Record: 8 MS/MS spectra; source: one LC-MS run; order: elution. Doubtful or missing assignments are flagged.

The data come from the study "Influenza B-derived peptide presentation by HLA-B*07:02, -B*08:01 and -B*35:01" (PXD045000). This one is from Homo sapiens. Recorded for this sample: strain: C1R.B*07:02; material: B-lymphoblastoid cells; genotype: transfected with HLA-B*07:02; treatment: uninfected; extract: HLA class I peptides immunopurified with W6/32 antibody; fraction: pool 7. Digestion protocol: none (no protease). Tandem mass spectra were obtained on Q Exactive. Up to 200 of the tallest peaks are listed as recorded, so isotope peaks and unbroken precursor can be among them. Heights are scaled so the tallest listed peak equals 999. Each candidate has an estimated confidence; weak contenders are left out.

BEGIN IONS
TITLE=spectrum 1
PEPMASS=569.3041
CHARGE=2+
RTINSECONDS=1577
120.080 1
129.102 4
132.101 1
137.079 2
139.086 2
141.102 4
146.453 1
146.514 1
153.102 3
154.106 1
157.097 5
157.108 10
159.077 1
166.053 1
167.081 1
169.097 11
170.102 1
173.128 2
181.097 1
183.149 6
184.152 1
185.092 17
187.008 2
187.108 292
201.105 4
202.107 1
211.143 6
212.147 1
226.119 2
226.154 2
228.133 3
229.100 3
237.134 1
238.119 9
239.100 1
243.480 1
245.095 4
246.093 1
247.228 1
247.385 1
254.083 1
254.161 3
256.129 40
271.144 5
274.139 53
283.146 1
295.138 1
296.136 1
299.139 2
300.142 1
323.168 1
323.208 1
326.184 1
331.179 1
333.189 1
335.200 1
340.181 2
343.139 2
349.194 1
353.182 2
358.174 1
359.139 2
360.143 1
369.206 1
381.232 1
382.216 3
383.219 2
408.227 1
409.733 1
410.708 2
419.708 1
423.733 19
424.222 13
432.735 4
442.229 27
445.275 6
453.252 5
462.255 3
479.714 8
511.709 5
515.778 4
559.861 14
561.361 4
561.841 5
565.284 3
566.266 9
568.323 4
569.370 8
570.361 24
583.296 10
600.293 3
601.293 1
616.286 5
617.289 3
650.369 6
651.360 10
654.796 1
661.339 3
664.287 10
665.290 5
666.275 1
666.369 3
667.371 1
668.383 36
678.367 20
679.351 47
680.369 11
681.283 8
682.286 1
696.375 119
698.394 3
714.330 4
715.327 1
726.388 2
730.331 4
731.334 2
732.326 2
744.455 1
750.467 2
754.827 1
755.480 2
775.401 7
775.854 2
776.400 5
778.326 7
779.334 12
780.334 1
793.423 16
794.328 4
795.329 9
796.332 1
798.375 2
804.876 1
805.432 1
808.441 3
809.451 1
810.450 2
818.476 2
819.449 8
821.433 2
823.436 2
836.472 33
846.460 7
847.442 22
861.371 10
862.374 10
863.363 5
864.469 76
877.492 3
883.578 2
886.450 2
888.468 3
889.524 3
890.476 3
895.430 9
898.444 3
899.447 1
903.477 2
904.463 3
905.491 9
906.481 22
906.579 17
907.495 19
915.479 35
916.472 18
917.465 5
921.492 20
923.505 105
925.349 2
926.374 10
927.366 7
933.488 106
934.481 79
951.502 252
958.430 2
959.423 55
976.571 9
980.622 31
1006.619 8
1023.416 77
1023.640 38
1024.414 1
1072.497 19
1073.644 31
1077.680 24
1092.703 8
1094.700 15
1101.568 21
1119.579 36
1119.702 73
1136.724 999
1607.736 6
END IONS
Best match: QPRNSLPASPA
Confidence: 98%
Fragment annotation: 169.097: y2-H2O, 170.102: y2-H2O iso1, 187.108: y2, 226.119: b2, 256.129: y3-H2O, 274.139: y3, 283.146: b5-H2O^2, 340.181: b6-NH3^2, 353.182: internal PASP, 382.216: b3, 423.733: b8-H2O^2, 424.222: y5-H2O, 432.735: b8^2, 442.229: y5, 515.778: b10-H2O^2, 565.284: b5-H2O, 566.266: b5-NH3, 568.323: internal PRNSL, 583.296: b5, 668.383: a6, 678.367: b6-H2O, 679.351: b6-NH3, 696.375: b6, 793.423: b7, 836.472: a8, 846.460: b8-H2O, 847.442: b8-NH3, 864.469: b8, 923.505: a9, 933.488: b9-H2O, 951.502: b9

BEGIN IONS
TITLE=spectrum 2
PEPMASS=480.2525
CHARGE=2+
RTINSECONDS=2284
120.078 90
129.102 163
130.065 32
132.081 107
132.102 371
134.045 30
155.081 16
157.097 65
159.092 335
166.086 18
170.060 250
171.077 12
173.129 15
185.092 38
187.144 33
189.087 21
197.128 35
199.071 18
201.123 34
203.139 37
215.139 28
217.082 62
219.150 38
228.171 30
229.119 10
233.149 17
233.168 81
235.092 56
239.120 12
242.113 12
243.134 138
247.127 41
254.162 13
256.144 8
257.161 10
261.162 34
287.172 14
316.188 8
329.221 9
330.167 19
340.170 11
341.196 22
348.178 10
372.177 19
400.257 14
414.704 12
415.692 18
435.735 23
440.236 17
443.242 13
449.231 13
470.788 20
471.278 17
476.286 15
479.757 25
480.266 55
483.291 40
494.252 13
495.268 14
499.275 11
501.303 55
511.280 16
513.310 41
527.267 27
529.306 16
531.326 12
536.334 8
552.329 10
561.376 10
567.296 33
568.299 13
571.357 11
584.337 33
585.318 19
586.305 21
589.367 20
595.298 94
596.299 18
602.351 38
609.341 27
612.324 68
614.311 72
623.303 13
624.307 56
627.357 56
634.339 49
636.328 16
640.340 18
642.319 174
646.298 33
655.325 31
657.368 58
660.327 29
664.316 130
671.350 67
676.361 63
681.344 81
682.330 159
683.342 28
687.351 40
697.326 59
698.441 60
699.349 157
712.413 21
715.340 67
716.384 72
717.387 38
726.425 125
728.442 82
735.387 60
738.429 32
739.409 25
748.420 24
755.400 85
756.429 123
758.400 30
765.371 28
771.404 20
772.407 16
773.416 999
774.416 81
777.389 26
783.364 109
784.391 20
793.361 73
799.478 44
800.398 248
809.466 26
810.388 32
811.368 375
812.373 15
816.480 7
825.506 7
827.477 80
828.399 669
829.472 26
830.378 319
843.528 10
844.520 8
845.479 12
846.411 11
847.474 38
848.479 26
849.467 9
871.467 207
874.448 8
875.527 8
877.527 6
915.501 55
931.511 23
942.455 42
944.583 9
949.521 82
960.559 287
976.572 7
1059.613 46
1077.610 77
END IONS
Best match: WPRATSEL
Confidence: 98%
Fragment annotation: 132.102: y1, 159.092: immonium W, 171.077: internal TS-H2O, 189.087: internal TS, 199.071: internal SE-H2O, 217.082: internal SE, 243.134: y2-H2O, 254.162: internal PR, 256.144: b4^2, 330.167: y3-H2O, 348.178: y3, 414.704: b7^2, 440.236: b3, 494.252: b4-NH3, 511.280: b4, 595.298: b5-NH3, 596.299: b5-NH3 iso1, 612.324: b5, 642.319: internal PRATSE, 676.361: y6, 681.344: b6-H2O, 682.330: b6-NH3, 699.349: b6, 755.400: y7-H2O, 773.416: y7, 774.416: y7 iso1, 800.398: a7, 810.388: b7-H2O, 811.368: b7-NH3, 812.373: b7-NH3 iso1, 828.399: b7

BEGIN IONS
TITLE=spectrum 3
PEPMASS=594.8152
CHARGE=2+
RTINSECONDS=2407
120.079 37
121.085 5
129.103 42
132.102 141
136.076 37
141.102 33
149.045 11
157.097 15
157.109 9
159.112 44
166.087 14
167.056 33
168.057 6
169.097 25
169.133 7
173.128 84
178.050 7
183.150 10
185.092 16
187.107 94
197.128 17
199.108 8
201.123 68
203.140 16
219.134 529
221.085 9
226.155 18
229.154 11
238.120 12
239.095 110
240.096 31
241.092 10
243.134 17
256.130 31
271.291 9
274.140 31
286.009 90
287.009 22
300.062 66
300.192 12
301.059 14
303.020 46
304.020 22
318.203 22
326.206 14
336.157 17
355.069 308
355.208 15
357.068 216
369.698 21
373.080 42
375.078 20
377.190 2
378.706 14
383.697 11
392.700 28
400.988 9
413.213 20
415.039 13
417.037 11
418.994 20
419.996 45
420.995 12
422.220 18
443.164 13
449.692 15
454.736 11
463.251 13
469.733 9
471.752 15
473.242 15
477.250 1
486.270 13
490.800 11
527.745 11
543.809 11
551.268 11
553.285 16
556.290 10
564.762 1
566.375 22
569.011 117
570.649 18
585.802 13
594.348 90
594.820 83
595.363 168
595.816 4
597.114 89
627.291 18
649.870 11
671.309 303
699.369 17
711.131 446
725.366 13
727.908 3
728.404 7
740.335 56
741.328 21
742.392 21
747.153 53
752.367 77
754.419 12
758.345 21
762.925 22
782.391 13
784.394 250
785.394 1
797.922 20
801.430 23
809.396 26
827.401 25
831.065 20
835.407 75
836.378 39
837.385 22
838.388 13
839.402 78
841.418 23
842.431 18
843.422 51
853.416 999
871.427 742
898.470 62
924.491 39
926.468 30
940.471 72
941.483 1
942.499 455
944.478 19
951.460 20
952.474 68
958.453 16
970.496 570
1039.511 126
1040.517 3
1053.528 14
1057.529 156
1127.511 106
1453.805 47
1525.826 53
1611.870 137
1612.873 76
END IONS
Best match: TPRGGSDLSVSL
Confidence: 95%
Fragment annotation: 132.102: y1, 159.112: internal SV-CO, 169.097: internal SV-H2O, 187.107: internal SV, 199.108: b2, 201.123: y2-H2O, 219.134: y2, 256.130: internal SVS-H2O, 274.140: internal SVS, 300.192: y3-H2O, 318.203: y3, 336.157: b7^2, 355.208: b3, 383.697: b8-H2O^2, 392.700: b8^2, 671.309: b7, 784.394: b8, 785.394: b8 iso1, 853.416: b9-H2O, 871.427: b9, 942.499: a10, 970.496: b10, 1039.511: b11-H2O, 1040.517: b11-H2O iso1, 1057.529: b11

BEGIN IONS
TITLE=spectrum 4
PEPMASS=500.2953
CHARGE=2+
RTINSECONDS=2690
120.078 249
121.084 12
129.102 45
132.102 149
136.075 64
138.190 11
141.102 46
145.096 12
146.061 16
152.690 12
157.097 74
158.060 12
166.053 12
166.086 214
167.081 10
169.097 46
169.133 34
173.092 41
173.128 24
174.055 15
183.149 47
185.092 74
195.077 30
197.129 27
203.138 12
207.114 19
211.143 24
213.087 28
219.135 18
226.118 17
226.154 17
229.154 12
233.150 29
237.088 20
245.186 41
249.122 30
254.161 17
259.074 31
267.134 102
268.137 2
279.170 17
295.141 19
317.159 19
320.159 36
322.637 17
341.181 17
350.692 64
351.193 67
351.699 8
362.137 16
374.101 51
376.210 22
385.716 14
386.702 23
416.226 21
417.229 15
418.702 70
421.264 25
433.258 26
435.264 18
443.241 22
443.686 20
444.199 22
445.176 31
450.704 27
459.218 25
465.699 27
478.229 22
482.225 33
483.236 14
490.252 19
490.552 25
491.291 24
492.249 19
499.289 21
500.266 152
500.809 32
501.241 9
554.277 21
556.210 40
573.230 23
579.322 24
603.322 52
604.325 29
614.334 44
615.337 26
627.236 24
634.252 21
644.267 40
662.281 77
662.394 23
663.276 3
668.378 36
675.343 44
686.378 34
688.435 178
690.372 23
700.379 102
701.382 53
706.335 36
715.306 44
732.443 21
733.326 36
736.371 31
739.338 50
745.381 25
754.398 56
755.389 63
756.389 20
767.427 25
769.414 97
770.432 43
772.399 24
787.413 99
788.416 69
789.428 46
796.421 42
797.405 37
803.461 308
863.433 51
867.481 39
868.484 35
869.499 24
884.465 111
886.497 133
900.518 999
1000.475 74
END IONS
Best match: VPDVRISTI
Confidence: 95%
Fragment annotation: 132.102: y1, 169.133: a2, 197.129: b2, 233.150: y2, 491.291: precursor-H2O^2, 662.394: b6-H2O, 688.435: y6, 803.461: y7, 900.518: y8

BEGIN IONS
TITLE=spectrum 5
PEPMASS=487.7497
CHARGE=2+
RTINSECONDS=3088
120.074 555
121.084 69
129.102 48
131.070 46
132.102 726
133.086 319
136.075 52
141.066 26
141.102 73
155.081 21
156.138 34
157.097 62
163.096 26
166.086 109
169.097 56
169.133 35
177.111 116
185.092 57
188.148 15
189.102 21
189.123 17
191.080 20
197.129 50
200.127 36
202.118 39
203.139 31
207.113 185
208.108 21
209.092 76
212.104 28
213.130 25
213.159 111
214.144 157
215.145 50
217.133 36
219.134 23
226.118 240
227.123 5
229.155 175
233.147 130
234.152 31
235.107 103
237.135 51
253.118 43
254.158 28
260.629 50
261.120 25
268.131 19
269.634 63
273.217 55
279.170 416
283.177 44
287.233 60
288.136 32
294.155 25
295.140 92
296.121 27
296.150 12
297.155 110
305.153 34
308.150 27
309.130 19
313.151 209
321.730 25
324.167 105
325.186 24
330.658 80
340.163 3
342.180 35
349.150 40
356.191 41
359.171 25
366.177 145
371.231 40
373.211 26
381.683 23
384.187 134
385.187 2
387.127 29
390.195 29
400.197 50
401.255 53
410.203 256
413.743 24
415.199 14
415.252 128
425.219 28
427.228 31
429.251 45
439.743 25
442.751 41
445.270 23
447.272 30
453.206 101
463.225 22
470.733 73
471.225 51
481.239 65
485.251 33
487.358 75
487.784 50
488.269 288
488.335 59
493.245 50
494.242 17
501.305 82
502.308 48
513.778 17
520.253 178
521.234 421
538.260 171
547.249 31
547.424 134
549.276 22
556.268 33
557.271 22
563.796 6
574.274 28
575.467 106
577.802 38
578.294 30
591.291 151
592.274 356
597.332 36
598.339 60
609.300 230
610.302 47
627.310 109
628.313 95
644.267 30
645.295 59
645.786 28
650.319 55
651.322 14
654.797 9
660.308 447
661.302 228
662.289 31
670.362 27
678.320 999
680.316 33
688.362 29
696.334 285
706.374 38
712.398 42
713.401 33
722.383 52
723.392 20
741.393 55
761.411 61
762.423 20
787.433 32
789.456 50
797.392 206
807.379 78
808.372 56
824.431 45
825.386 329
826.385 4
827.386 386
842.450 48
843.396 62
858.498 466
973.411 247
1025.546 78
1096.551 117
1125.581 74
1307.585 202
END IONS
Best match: QPSPQASFL
Confidence: 99%
Fragment annotation: 132.102: y1, 208.108: b2-H2O, 209.092: b2-NH3, 226.118: b2, 227.123: b2 iso1, 279.170: y2, 295.140: b3-H2O, 296.121: b3-NH3, 297.155: internal PQA, 313.151: b3, 384.187: internal SPQA, 385.187: internal SPQA iso1, 410.203: b4, 481.239: internal PSPQA, 520.253: b5-H2O, 521.234: b5-NH3, 538.260: b5, 591.291: b6-H2O, 592.274: b6-NH3, 609.300: b6, 610.302: b6 iso1, 678.320: b7-H2O, 696.334: b7, 825.386: b8-H2O, 826.385: b8-H2O iso1, 843.396: b8

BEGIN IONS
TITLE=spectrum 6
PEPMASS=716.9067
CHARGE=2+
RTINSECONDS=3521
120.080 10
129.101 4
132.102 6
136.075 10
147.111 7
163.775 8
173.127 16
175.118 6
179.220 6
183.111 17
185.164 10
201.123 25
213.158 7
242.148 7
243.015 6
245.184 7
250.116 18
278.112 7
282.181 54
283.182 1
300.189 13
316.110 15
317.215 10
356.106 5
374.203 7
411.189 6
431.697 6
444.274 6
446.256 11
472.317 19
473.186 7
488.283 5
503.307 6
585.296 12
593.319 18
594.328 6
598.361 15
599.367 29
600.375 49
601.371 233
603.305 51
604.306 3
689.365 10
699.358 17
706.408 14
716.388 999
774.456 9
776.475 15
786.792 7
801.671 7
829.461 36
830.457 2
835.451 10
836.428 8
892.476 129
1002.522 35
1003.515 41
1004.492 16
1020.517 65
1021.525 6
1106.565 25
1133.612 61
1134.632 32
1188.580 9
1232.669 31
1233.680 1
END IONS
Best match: unknown

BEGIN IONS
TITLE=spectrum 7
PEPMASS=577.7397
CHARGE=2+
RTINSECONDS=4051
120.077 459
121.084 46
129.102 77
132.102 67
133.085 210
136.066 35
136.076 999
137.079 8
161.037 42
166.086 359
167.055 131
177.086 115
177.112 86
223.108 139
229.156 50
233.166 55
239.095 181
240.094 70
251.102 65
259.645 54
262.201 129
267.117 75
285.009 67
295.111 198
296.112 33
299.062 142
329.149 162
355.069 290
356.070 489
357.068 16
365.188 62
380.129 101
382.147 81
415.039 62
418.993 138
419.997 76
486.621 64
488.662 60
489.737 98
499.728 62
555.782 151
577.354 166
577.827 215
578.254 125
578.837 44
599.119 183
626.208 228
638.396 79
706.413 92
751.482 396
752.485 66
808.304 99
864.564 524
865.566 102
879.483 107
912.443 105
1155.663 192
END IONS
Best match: M[+15.9949]FSEDISYF
Confidence: 85%
Fragment annotation: 136.076: immonium Y, 137.079: immonium Y iso1, 166.086: y1, 267.117: a2, 295.111: b2, 296.112: b2 iso1, 329.149: y2, 382.147: b3, 626.208: b5, 808.304: b7-H2O

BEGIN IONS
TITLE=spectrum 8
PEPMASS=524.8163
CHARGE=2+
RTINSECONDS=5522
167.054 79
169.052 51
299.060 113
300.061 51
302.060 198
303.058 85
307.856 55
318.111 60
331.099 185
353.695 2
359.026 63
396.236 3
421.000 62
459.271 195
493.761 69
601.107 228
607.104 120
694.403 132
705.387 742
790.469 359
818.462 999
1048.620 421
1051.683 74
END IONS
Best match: no peptide assigned